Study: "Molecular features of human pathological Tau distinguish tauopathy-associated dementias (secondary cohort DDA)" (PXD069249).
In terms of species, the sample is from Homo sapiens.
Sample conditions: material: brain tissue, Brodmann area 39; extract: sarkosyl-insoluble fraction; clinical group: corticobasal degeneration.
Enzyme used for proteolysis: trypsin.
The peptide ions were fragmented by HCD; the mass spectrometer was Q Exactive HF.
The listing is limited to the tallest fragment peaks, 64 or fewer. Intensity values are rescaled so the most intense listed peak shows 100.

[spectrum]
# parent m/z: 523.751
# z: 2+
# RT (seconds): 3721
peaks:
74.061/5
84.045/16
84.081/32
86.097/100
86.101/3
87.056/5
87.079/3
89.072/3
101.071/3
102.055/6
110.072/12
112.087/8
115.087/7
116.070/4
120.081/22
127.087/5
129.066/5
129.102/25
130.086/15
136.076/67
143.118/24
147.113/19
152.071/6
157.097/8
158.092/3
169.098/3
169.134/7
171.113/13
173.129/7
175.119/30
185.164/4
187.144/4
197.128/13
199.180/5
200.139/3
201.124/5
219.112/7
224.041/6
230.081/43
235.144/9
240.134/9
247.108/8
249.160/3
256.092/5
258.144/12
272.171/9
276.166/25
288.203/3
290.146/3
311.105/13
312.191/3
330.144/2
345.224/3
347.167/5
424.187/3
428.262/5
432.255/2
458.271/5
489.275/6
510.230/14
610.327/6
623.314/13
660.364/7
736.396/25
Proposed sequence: YM[Oxidation]LLYGDR
Confidence: 0.99
Formula: C47H71N11O14S
Bonds covered: 6 of 7
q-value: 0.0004
Protein match: Contactin-associated protein 1 (CNTNAP1, P78357)
Position in protein: 100-107
Protein's organism: Homo sapiens
Residues whose order the peaks leave open: Y1-M2
Labelled peaks: 86.097 -> immonium L/I, 136.076 -> immonium Y, 175.119 -> y1, 736.396 -> y6, 510.230 -> y4, 623.314 -> y5, 311.105 -> b2, 112.087 -> immonium R-NH3, 247.108 -> y4-NH3++, 347.167 -> y3, 158.092 -> y1-NH3, 290.146 -> y2, 424.187 -> b3, 330.144 -> y3-NH3